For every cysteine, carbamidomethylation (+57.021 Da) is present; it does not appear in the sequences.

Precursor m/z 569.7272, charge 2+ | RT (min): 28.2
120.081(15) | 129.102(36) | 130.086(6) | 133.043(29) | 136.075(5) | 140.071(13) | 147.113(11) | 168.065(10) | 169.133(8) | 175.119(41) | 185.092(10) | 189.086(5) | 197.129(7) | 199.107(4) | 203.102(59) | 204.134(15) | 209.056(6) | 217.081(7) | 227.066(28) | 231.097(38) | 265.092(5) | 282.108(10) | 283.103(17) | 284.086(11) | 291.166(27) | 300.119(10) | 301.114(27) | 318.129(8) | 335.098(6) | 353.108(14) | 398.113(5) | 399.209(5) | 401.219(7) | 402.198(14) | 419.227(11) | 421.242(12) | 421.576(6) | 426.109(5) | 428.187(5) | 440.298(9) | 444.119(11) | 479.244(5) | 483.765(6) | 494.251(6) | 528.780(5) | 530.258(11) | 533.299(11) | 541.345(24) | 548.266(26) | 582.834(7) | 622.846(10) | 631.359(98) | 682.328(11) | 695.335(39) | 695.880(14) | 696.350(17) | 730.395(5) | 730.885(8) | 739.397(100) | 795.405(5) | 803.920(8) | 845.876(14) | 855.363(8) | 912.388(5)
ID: EN[Ammonia-loss]GCFEQSGK
Probability: 0.75
Neutral mass: 1137.440 Da
Explained peaks:
y(6) 695.335
y(1)-H2O 129.102
C(cam) immonium 133.043
b(2) 227.066
y(3) 291.166
y(5) 548.266
F immonium 120.081
y(2) 204.134
y(4)-NH3 402.198
y(1) 147.113
b(4) 444.119
y(5)-H2O 530.258
b(3) 284.086
y(4) 419.227
y(7) 855.363
b(2)-H2O 209.056
y(1)-NH3 130.086
y(8) 912.388
y(7)²⁺ 428.187
b(4)-H2O 426.109

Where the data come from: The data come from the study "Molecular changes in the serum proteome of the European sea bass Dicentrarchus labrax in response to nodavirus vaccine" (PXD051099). In terms of species, the sample is from Dicentrarchus labrax. The sample: material: blood serum. Digestion of the proteins employed trypsin. The measurements were made on Orbitrap Exploris 480.